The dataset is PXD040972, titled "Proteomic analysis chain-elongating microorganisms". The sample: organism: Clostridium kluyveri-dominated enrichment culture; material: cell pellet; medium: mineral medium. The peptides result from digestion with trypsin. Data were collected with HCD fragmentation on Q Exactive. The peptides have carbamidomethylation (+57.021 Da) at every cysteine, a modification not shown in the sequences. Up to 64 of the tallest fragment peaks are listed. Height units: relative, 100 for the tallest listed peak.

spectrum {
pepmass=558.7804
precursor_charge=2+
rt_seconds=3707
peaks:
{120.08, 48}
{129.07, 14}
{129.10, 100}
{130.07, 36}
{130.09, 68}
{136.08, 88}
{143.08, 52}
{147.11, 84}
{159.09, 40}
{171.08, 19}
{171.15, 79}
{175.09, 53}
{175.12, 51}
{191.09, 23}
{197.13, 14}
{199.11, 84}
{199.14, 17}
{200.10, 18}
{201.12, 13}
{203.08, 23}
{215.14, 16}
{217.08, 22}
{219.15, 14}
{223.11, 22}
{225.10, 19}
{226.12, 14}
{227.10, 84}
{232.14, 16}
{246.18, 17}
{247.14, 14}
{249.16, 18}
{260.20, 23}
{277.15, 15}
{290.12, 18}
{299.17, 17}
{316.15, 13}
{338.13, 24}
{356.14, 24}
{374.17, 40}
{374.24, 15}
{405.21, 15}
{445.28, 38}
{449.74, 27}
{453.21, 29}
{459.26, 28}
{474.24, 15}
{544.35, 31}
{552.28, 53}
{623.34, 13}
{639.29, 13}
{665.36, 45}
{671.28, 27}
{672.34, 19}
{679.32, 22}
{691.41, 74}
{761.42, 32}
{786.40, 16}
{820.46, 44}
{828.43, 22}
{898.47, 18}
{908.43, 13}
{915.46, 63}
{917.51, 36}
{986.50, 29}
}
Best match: SMHSLDWLK - possible; SMHSLDWIK - possible
Assigned peaks (first sequence): 147.11 = y1+, 260.20 = y2+, 761.42 = y6+, 898.47 = y7+, 449.74 = y7++, 356.14 = b3+, 671.28 = b6+, 129.10 = y1-H2O+, 130.09 = y1-NH3+, 338.13 = b3-H2O+, 191.09 = a2+, 159.09 = imm. W
Apparently also in the isolation window: MASYIFTER (2+, m/z 559.27): 175.12 = y1+, 203.08 = b2+, 290.12 = b3+, 405.21 = y3+, 552.28 = y4+, 665.36 = y5+, 828.43 = y6+, 915.46 = y7+, 986.50 = y8+